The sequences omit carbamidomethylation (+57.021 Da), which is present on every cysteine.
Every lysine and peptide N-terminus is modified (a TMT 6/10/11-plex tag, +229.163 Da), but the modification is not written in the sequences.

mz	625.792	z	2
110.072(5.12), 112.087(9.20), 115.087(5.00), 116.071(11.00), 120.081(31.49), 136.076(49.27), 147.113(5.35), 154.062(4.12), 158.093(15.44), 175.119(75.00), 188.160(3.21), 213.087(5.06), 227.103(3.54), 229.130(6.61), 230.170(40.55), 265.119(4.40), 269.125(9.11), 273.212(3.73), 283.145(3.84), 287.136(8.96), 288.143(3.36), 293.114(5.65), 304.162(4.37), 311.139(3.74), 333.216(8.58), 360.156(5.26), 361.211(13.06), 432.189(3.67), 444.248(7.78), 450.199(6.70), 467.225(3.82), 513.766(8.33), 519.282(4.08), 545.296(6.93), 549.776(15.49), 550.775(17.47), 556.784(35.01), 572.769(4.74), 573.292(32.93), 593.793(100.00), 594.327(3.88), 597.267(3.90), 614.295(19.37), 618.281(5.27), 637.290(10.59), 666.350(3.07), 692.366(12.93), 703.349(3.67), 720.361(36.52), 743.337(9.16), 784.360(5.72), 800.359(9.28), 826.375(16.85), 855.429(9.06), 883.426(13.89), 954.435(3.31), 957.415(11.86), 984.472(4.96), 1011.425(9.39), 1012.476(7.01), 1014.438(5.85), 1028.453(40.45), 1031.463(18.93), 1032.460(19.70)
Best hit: MM[Oxidation]EFYER - very strong, 98%
Modifications: oxidation on M2
Molecular formula: C52[13C]4H84N11[15N]O16S2
Bonds covered: 6 of 6
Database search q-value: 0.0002
From protein: Complex I-49kD (ND-49, Q9V4E0)
Order not fixed by the main ion series: none
What each peak is: 175.119 -> y1, 304.162 -> y2, 467.225 -> y3, 614.295 -> y4, 743.337 -> y5, 361.211 -> b1, 637.290 -> b3, 784.360 -> b4, 158.093 -> y1-NH3, 287.136 -> y2-NH3, 450.199 -> y3-NH3, 597.267 -> y4-NH3, 826.375 -> y6-CH4SO, 444.248 -> b2-CH4SO, 573.292 -> b3-CH4SO, 720.361 -> b4-CH4SO, 883.426 -> b5-CH4SO, 333.216 -> a1, 593.793 -> parent-CH4SO++, 112.087 -> imm. R-NH3, 120.081 -> imm. F, 136.076 -> imm. Y, 230.170 -> tag ion

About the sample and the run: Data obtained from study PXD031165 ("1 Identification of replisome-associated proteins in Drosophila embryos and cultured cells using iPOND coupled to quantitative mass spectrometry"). The material is from Drosophila melanogaster. The sample: extract: iPOND streptavidin pull-down of EdU-labelled nascent chromatin; multiplexed conditions: EdU pulse and thymidine chase replicates. The peptides come from proteins digested with trypsin. The fragmentation method was HCD.